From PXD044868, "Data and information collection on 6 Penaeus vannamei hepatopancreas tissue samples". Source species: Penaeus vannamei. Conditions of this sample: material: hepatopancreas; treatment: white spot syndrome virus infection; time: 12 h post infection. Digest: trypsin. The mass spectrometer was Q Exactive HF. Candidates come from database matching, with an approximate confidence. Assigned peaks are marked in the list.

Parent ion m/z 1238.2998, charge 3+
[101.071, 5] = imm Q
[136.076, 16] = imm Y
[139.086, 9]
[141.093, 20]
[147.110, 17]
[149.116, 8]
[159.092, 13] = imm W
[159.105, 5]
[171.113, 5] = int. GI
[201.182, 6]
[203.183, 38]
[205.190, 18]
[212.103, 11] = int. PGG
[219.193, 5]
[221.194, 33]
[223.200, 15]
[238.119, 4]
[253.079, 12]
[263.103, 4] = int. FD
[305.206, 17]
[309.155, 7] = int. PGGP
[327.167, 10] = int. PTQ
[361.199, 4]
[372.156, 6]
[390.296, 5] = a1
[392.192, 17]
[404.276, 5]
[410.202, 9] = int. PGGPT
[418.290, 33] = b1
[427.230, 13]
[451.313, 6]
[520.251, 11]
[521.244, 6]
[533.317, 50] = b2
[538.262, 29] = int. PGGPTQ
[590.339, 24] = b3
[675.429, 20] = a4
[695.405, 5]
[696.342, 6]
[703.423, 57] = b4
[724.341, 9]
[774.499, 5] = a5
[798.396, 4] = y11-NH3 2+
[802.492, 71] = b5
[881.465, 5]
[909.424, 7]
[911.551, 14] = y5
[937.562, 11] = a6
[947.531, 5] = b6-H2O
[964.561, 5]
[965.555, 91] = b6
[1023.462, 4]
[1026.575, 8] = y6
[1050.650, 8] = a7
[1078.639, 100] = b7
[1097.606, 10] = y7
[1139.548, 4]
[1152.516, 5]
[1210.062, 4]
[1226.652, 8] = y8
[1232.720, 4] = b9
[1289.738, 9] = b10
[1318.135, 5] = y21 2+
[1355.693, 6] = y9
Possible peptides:
- [+304.2054]-IDGIVYLPGGPTQWGQNEQEEADK[+304.2054]FDVV - near certain
Modifications: an iTRAQ 8-plex tag on the N-terminus and an iTRAQ 8-plex tag on K24
Molecular formula: C153[13C]14H254N40[15N]2O53
Monoisotopic mass: 3711.8882 Da
Precursor mass error: -2.9 ppm
Cleavages seen: 14 of 27
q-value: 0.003
Precursor neutral mass: 3711.878 Da
Termini: one end was not made by the enzyme